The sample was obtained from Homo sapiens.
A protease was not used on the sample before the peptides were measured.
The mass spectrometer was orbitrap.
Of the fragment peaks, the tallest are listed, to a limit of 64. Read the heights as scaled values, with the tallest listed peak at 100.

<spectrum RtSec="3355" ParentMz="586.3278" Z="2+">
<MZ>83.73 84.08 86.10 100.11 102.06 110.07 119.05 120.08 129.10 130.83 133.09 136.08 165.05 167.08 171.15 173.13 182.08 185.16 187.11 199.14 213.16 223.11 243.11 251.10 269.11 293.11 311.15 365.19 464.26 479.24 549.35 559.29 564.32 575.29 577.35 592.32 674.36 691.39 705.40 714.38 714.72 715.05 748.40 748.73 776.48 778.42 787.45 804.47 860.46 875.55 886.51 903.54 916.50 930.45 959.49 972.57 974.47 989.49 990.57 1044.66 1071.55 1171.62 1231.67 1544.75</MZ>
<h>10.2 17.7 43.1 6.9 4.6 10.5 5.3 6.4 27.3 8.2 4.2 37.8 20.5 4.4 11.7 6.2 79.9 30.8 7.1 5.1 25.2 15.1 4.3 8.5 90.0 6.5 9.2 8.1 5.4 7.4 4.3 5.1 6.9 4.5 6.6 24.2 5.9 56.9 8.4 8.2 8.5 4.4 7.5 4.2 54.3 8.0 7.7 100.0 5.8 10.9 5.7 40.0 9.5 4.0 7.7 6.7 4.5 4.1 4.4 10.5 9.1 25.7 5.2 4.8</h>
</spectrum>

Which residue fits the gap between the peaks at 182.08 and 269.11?
It works out to 87.03, which fits serine (S) (residue mass 87.03).

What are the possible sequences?
VLVQHNLVSY
ID confidence: 99%

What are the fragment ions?
86.10 is immonium L/I, 110.07 is immonium H, 136.08 is immonium Y, 182.08 is y1, 185.16 is a2, 187.11 is internal VS, 213.16 is b2, 251.10 is y2-H2O, 269.11 is y2, 365.19 is internal VQH, 464.26 is internal HNLV, 479.24 is internal VQHN, 549.35 is a5, 577.35 is b5, 674.36 is b6-NH3, 691.39 is b6, 776.48 is a7, 787.45 is b7-NH3, 804.47 is b7, 875.55 is a8, 886.51 is b8-NH3, 903.54 is b8, 959.49 is y8, 972.57 is b9-H2O, 990.57 is b9

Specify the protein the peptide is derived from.
DNA-directed RNA polymerase III subunit RPC3 (POLR3C, Q9BUI4), residues 56 to 65.